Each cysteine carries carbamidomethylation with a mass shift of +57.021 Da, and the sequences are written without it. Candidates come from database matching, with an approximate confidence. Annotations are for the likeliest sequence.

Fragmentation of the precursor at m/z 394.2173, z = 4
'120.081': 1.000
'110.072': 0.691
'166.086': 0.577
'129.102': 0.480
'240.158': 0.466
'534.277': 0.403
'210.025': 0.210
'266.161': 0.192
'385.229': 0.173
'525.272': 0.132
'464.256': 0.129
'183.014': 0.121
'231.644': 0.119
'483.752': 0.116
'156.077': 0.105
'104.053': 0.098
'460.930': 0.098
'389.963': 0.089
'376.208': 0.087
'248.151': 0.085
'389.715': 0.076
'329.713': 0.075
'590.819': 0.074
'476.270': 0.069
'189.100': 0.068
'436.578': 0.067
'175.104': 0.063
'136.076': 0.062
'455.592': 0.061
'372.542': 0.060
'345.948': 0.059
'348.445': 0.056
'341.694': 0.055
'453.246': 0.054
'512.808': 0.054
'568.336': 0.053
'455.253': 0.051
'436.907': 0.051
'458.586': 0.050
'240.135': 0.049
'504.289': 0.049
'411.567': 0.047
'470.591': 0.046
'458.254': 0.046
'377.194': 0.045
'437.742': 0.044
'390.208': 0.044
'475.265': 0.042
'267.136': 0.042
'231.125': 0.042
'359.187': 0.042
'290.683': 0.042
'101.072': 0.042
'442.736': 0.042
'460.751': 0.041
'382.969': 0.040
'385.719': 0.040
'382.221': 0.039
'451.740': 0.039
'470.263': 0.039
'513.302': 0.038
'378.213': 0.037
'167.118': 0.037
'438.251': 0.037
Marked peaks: 166.09 [y1 +F], 267.14 [y2 +T], 483.75 [y9^2], 534.28 [y10^2 +T], 590.82 [y11^2 +I], 436.91 [y12^3 +Q], 266.16 [b2 +HK], 504.29 [b9^2], 568.34 [b10^2 +K], 436.58 [b12^3 +DG], 470.26 [b13^3 +T], 525.27 [y10-18^2], 248.15 [b2-18], 376.21 [b3-18], 377.19 [b3-17], 189.10 [b3-17^2], 389.72 [precursor-18^4], 389.96 [precursor-17^4], 101.07 [immonium Q], 110.07 [immonium H], 120.08 [immonium F]
Suggested sequence: HKQITARATKDGTF (prob. 0.99)
Modifications: none; Elemental formula: C68H112N22O21; Bonds covered: 8 of 13; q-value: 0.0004; Source protein: Phosphatidylglycerophosphatase and protein-tyrosine phosphatase 1 (PTPMT1, Q8WUK0); Position in protein: 183-196; Species: Homo sapiens; Residues the ladder does not order: H1-K2, A6-T9, D11-G12

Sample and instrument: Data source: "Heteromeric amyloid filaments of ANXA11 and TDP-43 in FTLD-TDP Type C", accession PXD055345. organism=Homo sapiens. The sample: material: prefrontal cortex, sarkosyl-insoluble filament extract; clinical group: FTLD-TDP type C; extract: sarkosyl-insoluble, chymotrypsin digest; fraction: 3. Digest: chymotrypsin. Measured on Q Exactive Plus (HCD).